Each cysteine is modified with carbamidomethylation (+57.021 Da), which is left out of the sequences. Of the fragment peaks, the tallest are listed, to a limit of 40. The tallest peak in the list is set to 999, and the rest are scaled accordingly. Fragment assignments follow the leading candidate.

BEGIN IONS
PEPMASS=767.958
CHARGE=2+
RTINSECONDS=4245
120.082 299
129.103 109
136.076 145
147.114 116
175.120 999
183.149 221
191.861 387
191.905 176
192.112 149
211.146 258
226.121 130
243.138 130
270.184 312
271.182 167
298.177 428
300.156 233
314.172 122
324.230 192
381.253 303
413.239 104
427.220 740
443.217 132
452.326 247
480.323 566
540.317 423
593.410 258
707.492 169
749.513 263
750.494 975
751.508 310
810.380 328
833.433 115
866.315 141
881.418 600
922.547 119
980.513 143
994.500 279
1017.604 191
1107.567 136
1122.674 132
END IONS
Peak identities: y1-H2O+ 129.103, y1+ 147.114, b3+ 300.156, b4+ 413.239, y8+ 922.547, y10+ 1122.674
Likeliest peptide: [+27.9949]-TAVISIGNQLLHLK, outside chance, 35%
Precursor neutral mass: 1533.901 Da

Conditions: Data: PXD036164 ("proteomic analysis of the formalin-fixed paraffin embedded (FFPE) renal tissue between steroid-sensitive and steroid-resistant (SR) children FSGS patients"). Organism(s): Homo sapiens. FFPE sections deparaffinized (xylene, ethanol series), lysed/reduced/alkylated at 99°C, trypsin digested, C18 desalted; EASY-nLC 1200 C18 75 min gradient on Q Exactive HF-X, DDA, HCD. Digestion was done with trypsin. Peptide fragmentation: HCD.